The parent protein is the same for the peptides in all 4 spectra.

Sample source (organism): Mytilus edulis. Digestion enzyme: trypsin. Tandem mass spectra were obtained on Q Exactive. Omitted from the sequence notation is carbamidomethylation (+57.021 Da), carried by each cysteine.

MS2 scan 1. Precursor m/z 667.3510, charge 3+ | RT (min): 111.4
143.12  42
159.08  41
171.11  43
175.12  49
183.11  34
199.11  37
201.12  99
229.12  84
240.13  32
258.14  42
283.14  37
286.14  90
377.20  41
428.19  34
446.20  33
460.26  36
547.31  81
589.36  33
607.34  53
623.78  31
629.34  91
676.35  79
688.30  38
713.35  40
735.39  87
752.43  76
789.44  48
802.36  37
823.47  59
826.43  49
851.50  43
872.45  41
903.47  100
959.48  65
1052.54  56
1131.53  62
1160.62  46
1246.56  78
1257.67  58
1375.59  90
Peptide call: SAVGMVPTPGSINLEGLTEK
Assignment confidence: confident, 99%
Peak labels:
m/z 377.20: y3
m/z 547.31: y5
m/z 676.35: y6
m/z 789.44: y7
m/z 903.47: y8
m/z 1160.62: y11
m/z 1257.67: y12
m/z 629.34: y12++
m/z 159.08: b2
m/z 258.14: b3
m/z 446.20: b5
m/z 240.13: b3-H2O
m/z 428.19: b5-H2O

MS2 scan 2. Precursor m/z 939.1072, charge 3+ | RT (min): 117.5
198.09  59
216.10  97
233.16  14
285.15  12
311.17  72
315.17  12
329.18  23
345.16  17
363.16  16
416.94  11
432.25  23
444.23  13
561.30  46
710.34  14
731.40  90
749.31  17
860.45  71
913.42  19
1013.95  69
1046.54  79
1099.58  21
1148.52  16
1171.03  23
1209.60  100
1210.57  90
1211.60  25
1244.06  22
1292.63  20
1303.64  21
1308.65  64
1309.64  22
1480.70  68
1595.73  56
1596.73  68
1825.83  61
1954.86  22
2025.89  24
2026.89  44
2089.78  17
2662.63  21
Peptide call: NTIFTNVAETEDGDVYWEGLEKER
Assignment confidence: confident, 99%
Peak labels:
m/z 432.25: y3
m/z 561.30: y4
m/z 731.40: y6
m/z 860.45: y7
m/z 1046.54: y8
m/z 1209.60: y9
m/z 1308.65: y10
m/z 1480.70: y12
m/z 1595.73: y13
m/z 1825.83: y15
m/z 913.42: y15++
m/z 1954.86: y16
m/z 2025.89: y17
m/z 1244.06: y21++
m/z 216.10: b2
m/z 329.18: b3
m/z 198.09: b2-H2O
m/z 311.17: b3-H2O
m/z 285.15: internal NVA
m/z 315.17: internal TNV
m/z 345.16: internal FTN-H2O
m/z 363.16: internal FTN
m/z 1596.73: y13 isotope
m/z 2026.89: y17 isotope

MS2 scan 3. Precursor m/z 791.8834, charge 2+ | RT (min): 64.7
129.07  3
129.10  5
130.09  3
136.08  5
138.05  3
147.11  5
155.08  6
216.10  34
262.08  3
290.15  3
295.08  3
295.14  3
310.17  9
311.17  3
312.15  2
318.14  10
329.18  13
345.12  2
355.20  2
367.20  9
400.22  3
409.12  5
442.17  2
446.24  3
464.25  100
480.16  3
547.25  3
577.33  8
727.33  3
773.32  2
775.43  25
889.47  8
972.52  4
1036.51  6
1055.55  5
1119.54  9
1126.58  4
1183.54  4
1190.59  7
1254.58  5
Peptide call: TNLAM[Oxidation]M[Oxidation]NPTLPGYK
Assignment confidence: confident, 99%
Peak labels:
m/z 147.11: y1
m/z 310.17: y2
m/z 367.20: y3
m/z 464.25: y4
m/z 577.33: y5
m/z 775.43: y7
m/z 889.47: y8
m/z 1036.51: y9
m/z 1183.54: y10
m/z 1254.58: y11
m/z 216.10: b2
m/z 329.18: b3
m/z 400.22: b4
m/z 547.25: b5
m/z 129.10: y1-H2O
m/z 130.09: y1-NH3
m/z 446.24: y4-H2O
m/z 972.52: y9-CH4SO
m/z 1119.54: y10-CH4SO
m/z 1190.59: y11-CH4SO
m/z 311.17: b3-H2O
m/z 312.15: b3-NH3
m/z 155.08: internal PG
m/z 262.08: internal M[Oxidation]N
m/z 295.08: internal M[Oxidation]M[Oxidation]
m/z 318.14: internal PGY
m/z 409.12: internal M[Oxidation]M[Oxidation]N
m/z 480.16: internal AM[Oxidation]M[Oxidation]N
m/z 136.08: imm Y

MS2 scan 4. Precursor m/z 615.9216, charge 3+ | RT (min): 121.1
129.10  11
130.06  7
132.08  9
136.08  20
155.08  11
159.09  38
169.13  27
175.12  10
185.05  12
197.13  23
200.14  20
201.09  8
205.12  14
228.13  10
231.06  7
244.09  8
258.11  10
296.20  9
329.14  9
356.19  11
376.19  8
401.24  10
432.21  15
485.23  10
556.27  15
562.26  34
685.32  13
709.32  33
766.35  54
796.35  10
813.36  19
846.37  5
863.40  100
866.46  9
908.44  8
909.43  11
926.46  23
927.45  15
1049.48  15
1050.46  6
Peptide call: DDQGSFM[Oxidation]WPGFGENSR
Assignment confidence: confident, 99%
Peak labels:
m/z 175.12: y1
m/z 376.19: y3
m/z 562.26: y5
m/z 709.32: y6
m/z 766.35: y7
m/z 863.40: y8
m/z 432.21: y8++
m/z 1049.48: y9
m/z 231.06: b2
m/z 846.37: y8-NH3
m/z 155.08: internal PG
m/z 244.09: internal DQ
m/z 159.09: imm W

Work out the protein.
phosphoenolpyruvate carboxykinase (GTP) (MEDL_62346, A0A8S3VAP4).

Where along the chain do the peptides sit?
TNLAMMNPTLPGYK (325-338), NTIFTNVAETEDGDVYWEGLEKER (388-411), DDQGSFMWPGFGENSR (555-570), SAVGMVPTPGSINLEGLTEK (588-607).

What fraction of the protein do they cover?
The sequence coverage is 74 of 659 residues, equal to 11%.